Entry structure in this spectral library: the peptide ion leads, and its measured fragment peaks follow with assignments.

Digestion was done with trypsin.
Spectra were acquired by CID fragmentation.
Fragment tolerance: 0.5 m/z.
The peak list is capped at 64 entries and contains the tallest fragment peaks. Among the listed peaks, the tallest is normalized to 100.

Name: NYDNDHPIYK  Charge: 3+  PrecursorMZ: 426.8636
136.08:1
233.11:1
250.05:17 (a2)
251.15:2
260.53:2
261.15:1
278.02:8 (b2)
279.08:2
329.31:3 (y5++)
358.95:1
371.25:1
376.17:1
380.12:1
386.72:3 (y6++)
388.95:4
389.87:3
392.19:3
393.15:1
395.57:9
396.21:2
398.10:1
401.55:11
402.80:2
403.63:2
405.49:1
406.46:1
407.33:2
408.38:3
409.53:10
411.83:2
415.53:93
416.41:2
417.36:5
418.37:2
419.97:1
443.85:12 (y7++)
492.37:7
501.37:100 (y8++)
502.15:2
520.41:2 (y4)
521.40:1
549.92:1
574.03:3
578.89:3
582.94:26 (y9++)
587.89:64
588.78:2
601.94:5
622.99:5
631.28:2
632.01:1
Confidence in the match: 99%

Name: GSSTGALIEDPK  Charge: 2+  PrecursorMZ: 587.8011
244.13:22 (y2)
297.12:2
315.13:4 (b4-H2O)
328.28:2
354.06:2
359.21:15 (y3)
372.18:2 (b5-H2O)
395.25:2
413.23:2
423.23:3
425.20:5
441.26:2
443.20:4 (b6-H2O)
461.31:4 (b6)
472.43:4 (y9++)
488.28:21 (y4)
489.37:1 (y4 iso1)
497.90:6
506.86:34 (y10-H2O++)
515.91:14 (y10++)
538.32:6
539.57:2
547.76:2
556.17:9
557.15:2
559.43:2
560.88:15
565.01:2
569.92:100
571.02:4
572.97:2
574.32:9 (b7)
575.43:2 (b7 iso1)
576.57:4
578.07:7
578.82:18 (precursor-H2O++)
579.44:3
601.33:29 (y5)
602.34:4 (y5 iso1)
626.41:4
651.38:5
669.48:6 (b8-H2O)
683.40:3
687.37:12 (b8)
714.44:23 (y6)
715.49:2 (y6 iso1)
747.48:2
780.43:4
782.95:24
785.49:10 (y7)
786.50:2 (y7 iso1)
798.40:7 (b9-H2O)
799.31:2 (b9-H2O iso1)
816.42:15 (b9)
817.47:3 (b9 iso1)
842.51:24 (y8)
843.55:5 (y8 iso1)
895.50:4
896.48:2
913.47:5 (b10-H2O)
931.44:27 (b10)
932.49:4 (b10 iso1)
943.54:8 (y9)
1030.67:2 (y10)
Confidence in the match: 99%

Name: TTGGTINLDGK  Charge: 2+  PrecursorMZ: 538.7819
175.11:2
203.13:5 (b2)
204.20:2 (y2)
279.26:1
283.15:1
288.23:1
319.24:2 (y3)
418.15:1
428.70:2
429.45:1
437.68:1
484.53:1
494.33:1
495.27:2
503.42:1
504.49:4
506.55:1
507.97:12
509.41:1
511.18:1
512.23:1
513.29:2
520.72:16
521.34:9
522.20:3
529.80:100 (precursor-H2O++)
530.75:2
531.57:2
532.36:2
546.33:2
555.11:1
619.25:1
659.36:4 (y6)
660.25:1 (y6 iso1)
692.79:1
760.48:1
781.94:1
856.38:2
873.39:4 (b9)
874.37:20 (y9)
875.34:8 (y9 iso1)
Confidence in the match: 99%